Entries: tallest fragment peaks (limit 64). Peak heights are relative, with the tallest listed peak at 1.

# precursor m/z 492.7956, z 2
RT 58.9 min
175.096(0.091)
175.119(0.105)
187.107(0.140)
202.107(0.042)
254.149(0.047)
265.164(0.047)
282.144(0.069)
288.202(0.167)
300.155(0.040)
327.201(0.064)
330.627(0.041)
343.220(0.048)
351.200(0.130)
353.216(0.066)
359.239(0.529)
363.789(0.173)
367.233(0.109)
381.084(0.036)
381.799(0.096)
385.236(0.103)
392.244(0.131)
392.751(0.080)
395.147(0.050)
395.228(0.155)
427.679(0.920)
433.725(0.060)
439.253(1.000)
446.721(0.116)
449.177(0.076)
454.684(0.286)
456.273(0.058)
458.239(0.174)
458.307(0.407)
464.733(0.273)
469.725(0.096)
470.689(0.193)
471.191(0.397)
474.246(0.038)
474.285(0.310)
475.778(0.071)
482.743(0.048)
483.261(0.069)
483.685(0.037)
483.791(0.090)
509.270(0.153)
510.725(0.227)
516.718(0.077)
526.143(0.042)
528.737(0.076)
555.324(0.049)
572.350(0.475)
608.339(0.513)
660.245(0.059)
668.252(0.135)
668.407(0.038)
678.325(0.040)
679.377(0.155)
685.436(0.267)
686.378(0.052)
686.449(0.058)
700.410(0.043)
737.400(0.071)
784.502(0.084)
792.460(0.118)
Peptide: EAVLNVALR
Est. probability: 0.99
Modified residues: none
Explained intensity: 36%
Bonds covered: 7 of 8
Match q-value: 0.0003
Residues the ladder does not order: E1-A2
Marked peaks: y3 359.24, b6-H2O 608.34, y5 572.35, y4 458.31, y6 685.44, y2 288.20, b4-H2O 395.23, b7-H2O 679.38, b5-H2O 509.27, b8-H2O 792.46, y1 175.12, prec-H2O(2+) 483.79, y7 784.50, y7(2+) 392.75, b3-H2O 282.14, internal VLN 327.20, y5-NH3 555.32, y6(2+) 343.22, b3 300.16, y6-NH3 668.41

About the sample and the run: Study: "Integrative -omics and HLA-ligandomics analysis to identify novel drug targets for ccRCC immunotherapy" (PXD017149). The analysed material came from Homo sapiens. Conditions of this sample: material: tumor tissue; clinical group: clear cell renal cell carcinoma; extract: HLA class I peptides (W6/32 immunoprecipitation). The analysis was done without digesting the sample with a protease. The peptide ions were fragmented by CID; the mass spectrometer was LTQ Orbitrap.